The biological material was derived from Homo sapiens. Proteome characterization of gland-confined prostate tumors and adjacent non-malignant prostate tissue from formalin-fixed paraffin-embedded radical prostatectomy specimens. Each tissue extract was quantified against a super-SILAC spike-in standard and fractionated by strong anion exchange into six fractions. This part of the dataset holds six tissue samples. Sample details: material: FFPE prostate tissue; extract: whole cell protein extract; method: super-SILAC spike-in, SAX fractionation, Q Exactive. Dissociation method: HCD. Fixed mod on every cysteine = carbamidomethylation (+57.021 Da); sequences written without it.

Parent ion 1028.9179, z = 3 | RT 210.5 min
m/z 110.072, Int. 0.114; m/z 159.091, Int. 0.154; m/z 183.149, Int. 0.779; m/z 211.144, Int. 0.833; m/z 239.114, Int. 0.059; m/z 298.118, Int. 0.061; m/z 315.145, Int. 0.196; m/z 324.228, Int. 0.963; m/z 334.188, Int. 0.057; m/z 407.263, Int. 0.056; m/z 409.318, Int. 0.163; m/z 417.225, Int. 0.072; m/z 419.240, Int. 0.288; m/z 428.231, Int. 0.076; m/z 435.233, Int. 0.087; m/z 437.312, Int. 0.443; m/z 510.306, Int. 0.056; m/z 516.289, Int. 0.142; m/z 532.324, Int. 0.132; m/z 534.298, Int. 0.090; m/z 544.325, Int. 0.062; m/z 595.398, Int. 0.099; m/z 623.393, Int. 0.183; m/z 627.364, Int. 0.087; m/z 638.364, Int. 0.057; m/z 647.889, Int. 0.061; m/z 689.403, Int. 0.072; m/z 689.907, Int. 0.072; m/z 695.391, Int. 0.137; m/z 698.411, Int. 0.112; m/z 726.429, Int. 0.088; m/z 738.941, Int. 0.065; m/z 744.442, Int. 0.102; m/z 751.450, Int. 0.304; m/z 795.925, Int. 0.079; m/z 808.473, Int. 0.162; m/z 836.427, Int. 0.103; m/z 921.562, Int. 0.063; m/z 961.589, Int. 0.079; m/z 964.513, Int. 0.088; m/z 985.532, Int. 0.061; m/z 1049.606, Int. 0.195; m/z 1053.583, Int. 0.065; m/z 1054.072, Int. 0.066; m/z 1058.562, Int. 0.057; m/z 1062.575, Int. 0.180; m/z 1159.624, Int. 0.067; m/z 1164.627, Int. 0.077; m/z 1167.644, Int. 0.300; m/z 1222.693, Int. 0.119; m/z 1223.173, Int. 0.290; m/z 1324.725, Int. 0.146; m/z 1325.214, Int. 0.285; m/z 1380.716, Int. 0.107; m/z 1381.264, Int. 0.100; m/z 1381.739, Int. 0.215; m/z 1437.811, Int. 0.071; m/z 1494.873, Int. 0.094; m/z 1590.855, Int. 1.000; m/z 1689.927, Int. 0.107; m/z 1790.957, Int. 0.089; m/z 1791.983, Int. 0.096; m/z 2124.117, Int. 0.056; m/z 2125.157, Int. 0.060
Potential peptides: {"PILLWQPIPVHTVPLSEDQLLYLPFR": "secure, 99%"}
Modified residues: none | Precursor error: +3.5 ppm | Explained intensity: 87% | Bonds covered: 18 of 25 | Order taken from the database: P1-I2, P7-I8, P9-V10, P14-L15, S16-E17, P24-R26
Fragment assignments: immonium H (110.072); immonium W (159.091); a2 (183.149); b2 (211.144); int(HT) (239.114); int(WQ) (315.145); b3 (324.228); int(PVH) (334.188); int(PIPV) (407.263); a4 (409.318); y3 (419.240); int(LWQ) (428.231); int(PVHT) (435.233); b4 (437.312); y4 (532.324); int(PIPVH) (544.325); a5 (595.398); b5 (623.393); b11++ (647.889); b12-H2O++ (689.403); b12-NH3++ (689.907); y5 (695.391); b12++ (698.411); b13-H2O++ (738.941); b6 (751.450); y13++ (795.925); y6 (808.473); y7 (921.562); b8 (961.589); y16++ (964.513); y8 (1049.606); y18-H2O++ (1053.583); y18-NH3++ (1054.072); y18++ (1062.575); y9 (1164.627); y20++ (1167.644); y21-H2O++ (1222.693); y21-NH3++ (1223.173); y22++ (1324.725); b23-NH3++ (1325.214); y11 (1380.716); y23++ (1381.264); y24++ (1437.811); b13 (1494.873); y13 (1590.855); y14 (1689.927); y15 (1790.957); y18 (2124.117)